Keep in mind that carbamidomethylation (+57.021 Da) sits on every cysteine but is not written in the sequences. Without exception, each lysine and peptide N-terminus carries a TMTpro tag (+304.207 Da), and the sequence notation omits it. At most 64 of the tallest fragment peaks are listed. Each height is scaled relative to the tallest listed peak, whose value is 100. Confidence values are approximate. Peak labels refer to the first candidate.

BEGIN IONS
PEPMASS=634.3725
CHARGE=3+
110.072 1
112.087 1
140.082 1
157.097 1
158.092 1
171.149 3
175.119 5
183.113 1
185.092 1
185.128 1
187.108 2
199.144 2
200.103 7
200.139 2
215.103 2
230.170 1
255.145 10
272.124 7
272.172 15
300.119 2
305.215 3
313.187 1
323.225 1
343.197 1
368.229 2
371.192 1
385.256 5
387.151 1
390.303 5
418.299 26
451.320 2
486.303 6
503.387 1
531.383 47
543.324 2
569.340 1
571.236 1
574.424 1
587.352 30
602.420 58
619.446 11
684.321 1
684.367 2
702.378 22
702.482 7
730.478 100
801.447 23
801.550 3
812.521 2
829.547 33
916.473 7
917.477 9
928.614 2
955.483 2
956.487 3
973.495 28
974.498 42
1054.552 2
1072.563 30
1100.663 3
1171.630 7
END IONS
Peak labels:
175.119: y1
272.172: y2
385.256: y3
486.303: y4
587.352: y5
702.378: y6
801.447: y7
916.473: y8
973.495: y9
1072.563: y10
1171.630: y11
418.299: b1
531.383: b2
602.420: b3
730.478: b4
829.547: b5
928.614: b6
1100.663: b8
158.092: y1-NH3
255.145: y2-NH3
368.229: y3-NH3
569.340: y5-H2O
684.367: y6-H2O
955.483: y9-H2O
1054.552: y10-H2O
812.521: b5-NH3
390.303: a1
503.387: a2
574.424: a3
702.482: a4
801.550: a5
157.097: int(VG)
171.149: int(VV-CO)
185.128: int(LA)
187.108: int(DV-CO)
199.144: int(VV)
200.103: int(AQ)
215.103: int(DV)
272.124: int(VGD)
313.187: int(LAQ)
371.192: int(VVGD)
387.151: int(GDVD)
112.087: Imm-R-NH3
305.215: cleaved tag
Best candidate: ILAQVVGDVDTTLPR - near certain, 99%
Modifications: only the fixed ones; Monoisotopic mass: 1900.0954 Da; Bonds covered: 14 of 14; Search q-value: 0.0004; Protein: 116 kDa U5 small nuclear ribonucleoprotein component (EFTUD2, A0A9F2N6V5); Measured neutral mass: 1900.096 Da

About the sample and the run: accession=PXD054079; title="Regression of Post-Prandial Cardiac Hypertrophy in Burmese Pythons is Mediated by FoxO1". The sample is from Python bivittatus. Recorded for this sample: material: heart ventricle tissue; mixed: pooled feeding timepoints (TMT multiplex). Protease used: trypsin. Spectrometer: Q Exactive HF-X. Note that fragments of known charge are reported as if singly charged.